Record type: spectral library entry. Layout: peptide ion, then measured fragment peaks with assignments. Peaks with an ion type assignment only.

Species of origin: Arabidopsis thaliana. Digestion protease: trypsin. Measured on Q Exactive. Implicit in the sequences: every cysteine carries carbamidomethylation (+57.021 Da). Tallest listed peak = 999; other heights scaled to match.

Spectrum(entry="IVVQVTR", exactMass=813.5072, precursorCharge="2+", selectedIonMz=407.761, mass=[701.428, 602.361, 503.293, 486.267, 375.235, 358.205, 327.202, 276.166, 259.139, 228.134, 213.160, 185.165, 175.119, 158.092, 112.087, 101.071, 86.097, 84.045, 74.061, 72.082], rel_int=[69, 390, 147, 30, 84, 11, 26, 20, 32, 76, 126, 377, 138, 24, 11, 12, 999, 48, 19, 333], ann=["y6+", "y5+", "y4+", "y4-NH3+", "y3+", "y3-NH3+", "VVQ internal", "y2+", "y2-NH3+", "VQ internal", "b2+", "a2+", "y1+", "y1-NH3+", "imm R-NH3", "imm Q", "imm L/I", "imm Q-NH3", "imm T", "imm V"])
Est. probability: 0.99